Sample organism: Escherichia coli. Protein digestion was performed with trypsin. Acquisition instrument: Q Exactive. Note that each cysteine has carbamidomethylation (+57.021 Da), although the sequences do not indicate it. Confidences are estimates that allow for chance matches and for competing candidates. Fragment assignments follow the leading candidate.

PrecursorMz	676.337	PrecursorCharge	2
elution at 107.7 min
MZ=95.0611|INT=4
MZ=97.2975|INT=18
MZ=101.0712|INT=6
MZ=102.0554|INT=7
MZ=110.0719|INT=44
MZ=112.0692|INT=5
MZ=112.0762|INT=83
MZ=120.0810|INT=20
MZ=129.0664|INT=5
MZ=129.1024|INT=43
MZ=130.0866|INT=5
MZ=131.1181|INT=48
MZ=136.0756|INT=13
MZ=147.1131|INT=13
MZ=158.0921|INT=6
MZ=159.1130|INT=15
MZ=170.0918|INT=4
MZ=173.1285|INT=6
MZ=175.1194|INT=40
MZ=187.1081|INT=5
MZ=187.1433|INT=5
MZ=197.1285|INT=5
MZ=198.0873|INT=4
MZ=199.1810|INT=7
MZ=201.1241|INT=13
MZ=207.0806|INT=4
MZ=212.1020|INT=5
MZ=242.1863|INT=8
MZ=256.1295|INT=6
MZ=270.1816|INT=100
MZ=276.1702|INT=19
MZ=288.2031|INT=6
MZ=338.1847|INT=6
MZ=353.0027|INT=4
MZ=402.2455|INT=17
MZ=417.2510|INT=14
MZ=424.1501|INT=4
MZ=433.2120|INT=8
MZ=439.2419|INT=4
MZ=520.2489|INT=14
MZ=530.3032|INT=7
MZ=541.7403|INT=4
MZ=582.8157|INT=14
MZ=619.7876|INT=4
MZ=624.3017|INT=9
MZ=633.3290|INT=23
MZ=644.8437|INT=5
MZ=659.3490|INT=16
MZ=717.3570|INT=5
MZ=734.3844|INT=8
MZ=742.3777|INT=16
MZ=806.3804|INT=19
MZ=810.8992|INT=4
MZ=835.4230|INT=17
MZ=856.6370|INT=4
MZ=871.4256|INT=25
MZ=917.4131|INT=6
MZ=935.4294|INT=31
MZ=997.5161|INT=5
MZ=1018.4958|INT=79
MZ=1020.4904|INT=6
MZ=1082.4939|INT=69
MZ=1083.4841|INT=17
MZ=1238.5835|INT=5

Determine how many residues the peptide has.
10 residues.

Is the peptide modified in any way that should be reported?
Yes, the peptide bears formylation on K2 and oxidation on M5.

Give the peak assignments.
175.1194: y1 +R
288.2031: y2 +L
402.2455: y3 +N
530.3032: y4 +Q
659.3490: y5 +E
806.3804: y6 +M(+15.99)
935.4294: y7 +E
1082.4939: y8 +F
1238.5835: y9 +K(+27.99)
619.7876: y9^2
270.1816: b2 +IK(+27.99)
417.2510: b3 +F
158.0921: y1-17
871.4256: y7-64
917.4131: y7-18
1018.4958: y8-64
242.1863: a2
101.0712: Imm-Q
102.0554: Imm-E
120.0810: Imm-F

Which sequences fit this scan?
{"IK(+27.99)FEM(+15.99)EQNLR": "probable"}

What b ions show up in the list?
b2 and b3.

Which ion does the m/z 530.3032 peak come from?
Assignment for m/z 530.3032: y4, i.e. the last 4 residues (QNLR), charge 1+.

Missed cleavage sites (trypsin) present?
No missed cleavages.